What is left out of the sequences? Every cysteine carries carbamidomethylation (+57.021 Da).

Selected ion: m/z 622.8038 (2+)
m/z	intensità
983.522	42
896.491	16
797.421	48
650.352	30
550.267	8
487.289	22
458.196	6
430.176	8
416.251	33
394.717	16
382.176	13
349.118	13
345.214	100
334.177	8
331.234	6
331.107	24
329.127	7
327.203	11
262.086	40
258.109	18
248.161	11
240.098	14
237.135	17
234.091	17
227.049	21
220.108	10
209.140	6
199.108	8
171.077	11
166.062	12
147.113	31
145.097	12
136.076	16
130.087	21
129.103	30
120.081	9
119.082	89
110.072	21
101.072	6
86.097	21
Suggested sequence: TCSVFYAAPTK (firm)
Modified residues: only the fixed ones | Molecular formula: C56H85N13O17S | Theoretical neutral mass: 1243.5907 Da | Mass error: +1.9 ppm | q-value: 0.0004
Interpreted peaks: y3 at 345.214, y7 at 797.421, y9 at 983.522, b2 at 262.086, y4 at 416.251, y1 at 147.113, y1-H2O at 129.103, y6 at 650.352, b3-H2O at 331.107, y5 at 487.289, y1-NH3 at 130.087, a2 at 234.091, imm Y at 136.076, y8 at 896.491, b3 at 349.118, internal FYA at 382.176, y3-H2O at 327.203, y2 at 248.161, imm F at 120.081, internal PT at 199.108, b4-H2O at 430.176, internal SVF at 334.177

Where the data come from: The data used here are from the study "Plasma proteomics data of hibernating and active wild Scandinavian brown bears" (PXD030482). The sample is from Ursus arctos arctos. The sample: material: blood plasma (EDTA); extract: 50K MWCO filter permeate. Enzyme used for proteolysis: trypsin. MS/MS on Q Exactive HF, fragmentation by HCD.